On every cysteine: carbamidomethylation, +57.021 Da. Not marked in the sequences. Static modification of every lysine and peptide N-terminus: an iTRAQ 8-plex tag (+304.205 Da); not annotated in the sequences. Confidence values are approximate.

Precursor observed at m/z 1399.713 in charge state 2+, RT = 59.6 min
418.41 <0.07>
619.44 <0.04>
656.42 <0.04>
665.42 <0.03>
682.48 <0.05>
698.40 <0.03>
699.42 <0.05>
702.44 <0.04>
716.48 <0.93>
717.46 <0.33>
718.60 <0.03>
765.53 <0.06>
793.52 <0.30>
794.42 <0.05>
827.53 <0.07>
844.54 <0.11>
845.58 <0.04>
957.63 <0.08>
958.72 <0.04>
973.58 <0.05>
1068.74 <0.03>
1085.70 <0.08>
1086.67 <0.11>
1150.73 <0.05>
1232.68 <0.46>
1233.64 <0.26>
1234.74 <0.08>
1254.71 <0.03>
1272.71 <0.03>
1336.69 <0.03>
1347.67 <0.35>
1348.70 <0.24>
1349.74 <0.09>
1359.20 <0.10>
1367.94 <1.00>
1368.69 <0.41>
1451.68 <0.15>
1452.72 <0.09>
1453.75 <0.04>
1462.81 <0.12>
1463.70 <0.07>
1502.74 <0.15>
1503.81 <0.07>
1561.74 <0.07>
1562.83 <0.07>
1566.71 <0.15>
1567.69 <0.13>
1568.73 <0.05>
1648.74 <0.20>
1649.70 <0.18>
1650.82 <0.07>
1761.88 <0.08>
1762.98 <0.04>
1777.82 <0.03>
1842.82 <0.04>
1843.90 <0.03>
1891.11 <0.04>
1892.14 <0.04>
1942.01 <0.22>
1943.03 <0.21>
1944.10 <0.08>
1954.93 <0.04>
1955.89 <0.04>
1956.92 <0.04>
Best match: LSCQPM[+15.9949]LSVDDFQLQPPVTFR
Chance of being right: 0.99
Chemical formula: C117[13C]7H196N31[15N]O37S2 | Share of listed intensity explained: 63% | Precursor neutral mass: 2797.411 Da | Order not shown by the fragments: S2-C3, P5-M6, P17-R21
Ion assignments: b1 418.41, y5 619.44, b3 665.42, y6-H2O 698.40, y6-NH3 699.42, y6 716.48, y6 iso1 717.46, a4 765.53, b4 793.52, b4 iso1 794.42, y7-NH3 827.53, y7 844.54, y7 iso1 845.58, y8 957.63, y8 iso1 958.72, y9-NH3 1068.74, y9 1085.70, b7 1150.73, y10 1232.68, y10 iso1 1233.64, b9 1336.69, y11 1347.67, y11 iso1 1348.70, b10 1451.68, b10 iso1 1452.72, y12 1462.81, y12 iso1 1463.70, y13 1561.74, y13 iso1 1562.83, b11 1566.71, b11 iso1 1567.69, y14 1648.74, y14 iso1 1649.70, y15 1761.88, y15 iso1 1762.98, y16-H2O 1891.11, y16-H2O iso1 1892.14, b14 1954.93, b14 iso1 1955.89

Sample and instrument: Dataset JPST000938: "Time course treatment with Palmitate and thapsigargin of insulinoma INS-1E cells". Organism: Rattus rattus. Sample details: material: INS-1E insulinoma cells; strain: INS-1E. Protein cleavage by trypsin. Acquisition: CID on LTQ Orbitrap Velos. Low-resolution MS/MS; allow 0.5 m/z on fragment masses.